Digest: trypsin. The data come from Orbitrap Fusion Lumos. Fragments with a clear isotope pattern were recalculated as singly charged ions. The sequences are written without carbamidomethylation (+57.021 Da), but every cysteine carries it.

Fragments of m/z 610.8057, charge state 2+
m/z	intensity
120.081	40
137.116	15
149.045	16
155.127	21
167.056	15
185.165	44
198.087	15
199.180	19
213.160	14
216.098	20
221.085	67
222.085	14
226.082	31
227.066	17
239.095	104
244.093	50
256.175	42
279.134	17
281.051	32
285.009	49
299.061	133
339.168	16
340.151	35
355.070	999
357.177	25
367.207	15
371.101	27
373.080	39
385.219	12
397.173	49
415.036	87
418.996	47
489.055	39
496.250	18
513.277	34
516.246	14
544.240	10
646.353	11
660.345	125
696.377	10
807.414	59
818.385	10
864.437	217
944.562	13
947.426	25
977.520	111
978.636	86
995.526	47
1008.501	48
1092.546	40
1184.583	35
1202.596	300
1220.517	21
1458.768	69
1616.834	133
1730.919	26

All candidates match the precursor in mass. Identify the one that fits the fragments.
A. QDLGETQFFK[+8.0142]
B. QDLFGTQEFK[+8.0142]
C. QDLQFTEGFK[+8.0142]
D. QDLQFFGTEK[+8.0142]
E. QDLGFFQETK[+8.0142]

Chosen: E (QDLGFFQETK[+8.0142]).

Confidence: firm, 99%
Peak assignments: imm F 120.081; y1-H2O 137.116; y1 155.127; a2 216.098; b2-H2O 226.082; b2-NH3 227.066; b2 244.093; y2 256.175; b3-H2O 339.168; b3-NH3 340.151; b3 357.177; y3-H2O 367.207; y3 385.219; b4-NH3 397.173; y4-NH3 496.250; y4 513.277; b5-NH3 544.240; y5 660.345; y6 807.414; b7-H2O 818.385; y7 864.437; b8-H2O 947.426; y8 977.520; y9 1092.546